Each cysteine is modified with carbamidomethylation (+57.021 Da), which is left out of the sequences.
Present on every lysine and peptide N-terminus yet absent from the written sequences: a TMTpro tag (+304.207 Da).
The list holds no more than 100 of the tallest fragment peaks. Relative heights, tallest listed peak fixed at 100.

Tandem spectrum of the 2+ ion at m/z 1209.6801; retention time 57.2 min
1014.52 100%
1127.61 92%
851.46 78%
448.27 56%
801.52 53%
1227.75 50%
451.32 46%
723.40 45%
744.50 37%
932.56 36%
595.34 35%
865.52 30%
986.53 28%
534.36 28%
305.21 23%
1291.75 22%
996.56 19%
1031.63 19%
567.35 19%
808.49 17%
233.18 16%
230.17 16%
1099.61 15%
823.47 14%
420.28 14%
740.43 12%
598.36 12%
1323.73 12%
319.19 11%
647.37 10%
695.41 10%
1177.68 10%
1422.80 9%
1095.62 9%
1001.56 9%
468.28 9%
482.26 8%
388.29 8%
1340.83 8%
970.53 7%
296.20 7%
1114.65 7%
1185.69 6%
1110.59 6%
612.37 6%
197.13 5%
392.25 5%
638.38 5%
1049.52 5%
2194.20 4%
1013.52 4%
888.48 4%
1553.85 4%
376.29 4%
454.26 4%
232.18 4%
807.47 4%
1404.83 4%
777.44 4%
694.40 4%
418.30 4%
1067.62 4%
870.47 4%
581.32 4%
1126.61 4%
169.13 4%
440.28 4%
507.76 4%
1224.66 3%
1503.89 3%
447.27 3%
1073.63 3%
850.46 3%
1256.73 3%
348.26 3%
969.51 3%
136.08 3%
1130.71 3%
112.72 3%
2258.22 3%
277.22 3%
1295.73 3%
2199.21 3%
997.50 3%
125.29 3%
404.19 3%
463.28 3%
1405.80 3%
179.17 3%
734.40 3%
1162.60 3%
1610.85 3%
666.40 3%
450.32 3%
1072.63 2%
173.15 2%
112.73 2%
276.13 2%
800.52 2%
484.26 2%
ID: E[+14.0157]FQQYLPVVMGPLM[+15.9949]K
P(correct): 0.90
Other candidates: -
Mods: methylation on E1 and oxidation on M14; Formula: C100[13C]14H182N20[15N]4O28S2; Theoretical neutral mass: 2417.3348 Da; Precursor error: +4.5 ppm; Bond coverage: 13 of 14; Protein's organism: Homo sapiens
Fragment assignments: 136.08 is immonium Y | 169.13 is internal PV-CO | 197.13 is internal PV | 276.13 is internal FQ | 296.20 is internal PVV | 305.21 is tag ion | 404.19 is internal FQQ | 420.28 is a1 | 448.27 is b1 | 451.32 is y1 | 484.26 is internal PVVMG | 534.36 is y2-CH4SO | 567.35 is a2 | 595.34 is b2 | 598.36 is y2 | 694.40 is y10-NH3^2 | 695.41 is a3 | 723.40 is b3 | 744.50 is y4-CH4SO | 801.52 is y5-CH4SO | 808.49 is y4 | 823.47 is a4 | 851.46 is b4 | 865.52 is y5 | 932.56 is y6-CH4SO | 986.53 is a5 | 996.56 is y6 | 997.50 is b5-NH3 | 1014.52 is b5 | 1031.63 is y7-CH4SO | 1095.62 is y7 | 1099.61 is a6 | 1110.59 is b6-NH3 | 1127.61 is b6 | 1177.68 is p-CH4SO^2 | 1224.66 is b7 | 1227.75 is y9-CH4SO | 1291.75 is y9 | 1295.73 is a8 | 1323.73 is b8 | 1340.83 is y10-CH4SO | 1404.83 is y10 | 1422.80 is b9 | 1503.89 is y11-CH4SO | 1553.85 is b10 | 1610.85 is b11

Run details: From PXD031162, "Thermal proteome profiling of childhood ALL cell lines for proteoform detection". Sampled organism(s): Homo sapiens. Cells heated 3 min at 8 temperatures (41–63 °C), freeze-thaw lysis, soluble fraction digested with Lys-C/trypsin, TMTpro 16-plex labeled (two cell lines per set), HiRIEF fractionation (pI 3-10), nanoLC C18 on Q Exactive HF, DDA top5 HCD. Cleavage enzyme: trypsin. The peptide ions were fragmented by HCD; the mass spectrometer was Q Exactive HF.